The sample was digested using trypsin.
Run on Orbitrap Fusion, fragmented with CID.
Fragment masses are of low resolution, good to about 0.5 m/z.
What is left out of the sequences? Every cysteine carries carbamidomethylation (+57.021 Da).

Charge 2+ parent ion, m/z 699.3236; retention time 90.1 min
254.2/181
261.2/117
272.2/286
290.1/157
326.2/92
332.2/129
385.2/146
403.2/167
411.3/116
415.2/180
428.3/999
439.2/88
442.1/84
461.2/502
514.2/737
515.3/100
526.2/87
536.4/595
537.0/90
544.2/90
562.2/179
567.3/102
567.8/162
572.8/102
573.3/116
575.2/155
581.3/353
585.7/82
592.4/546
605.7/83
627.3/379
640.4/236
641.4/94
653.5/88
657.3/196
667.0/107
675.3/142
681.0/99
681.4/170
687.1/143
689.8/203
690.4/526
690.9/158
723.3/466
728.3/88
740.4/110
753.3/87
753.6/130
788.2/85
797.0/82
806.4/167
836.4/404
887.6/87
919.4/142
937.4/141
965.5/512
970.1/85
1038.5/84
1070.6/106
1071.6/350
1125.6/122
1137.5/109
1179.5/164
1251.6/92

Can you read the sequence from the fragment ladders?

The uncharged mass of the precursor at m/z 699.3236 (2+) is 1396.633 Da.

The y series is read from the C-terminus and starts from water plus a proton (19.018):
y2 261.2: +242.2 = a gap consistent with E + L/I, or K/Q + N
y3 332.2: +71.0 = A
y4 461.2: +129.0 = E
y5 592.4: +131.2 = M
y6 723.3: +130.9 = M
y7 836.4: +113.1 = L/I
y8 965.5: +129.1 = E
y10 1179.5: +214.0 = a gap consistent with D + V, or L/I + T
Interval from the last y ion to the full peptide (MH+): 218.1 = a gap consistent with A + F, or A + M(+15.99), or M + S

Beginning at a proton (1.007), read the b ions from the N-terminus:
b(n) 562.2: +561.2 = a gap, not read here
b(n) 675.3: +113.1 = L/I
b(n) 806.4: +131.1 = M
b(n) 937.4: +131.0 = M
b(n) 1137.5: +200.1 = a gap consistent with A + E, or L/I + S, or T + V
b(n) 1251.6: +114.1 = N
MH+ minus water minus the last b ion: 128.0 = K/Q

Putting the steps together: [gap 218.1][gap 214.0]ELMMEAN(K/Q). This is not a full sequence. Mass does not tell L from I, so L stands for either.

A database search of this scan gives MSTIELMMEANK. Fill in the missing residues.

- MS: calculated 218.073, observed 218.1
- TI: calculated 214.132, observed 214.0
The peptide's calculated mass is 1396.640 Da.

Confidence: high, 99%
Marked peaks: 592.4: y5; 690.4: parent-H2O^2; 965.5: y8; 461.2: y4; 723.3: y6; 836.4: y7; 657.3: b6-H2O; 415.2: b4-H2O; 562.2: b5; 806.4: b7; 1179.5: y10; 575.2: y5-NH3; 675.3: b6; 919.4: b8-H2O; 937.4: b8; 332.2: y3; 261.2: y2; 1137.5: b10; 1251.6: b11; 544.2: b5-H2O; 1038.5: a9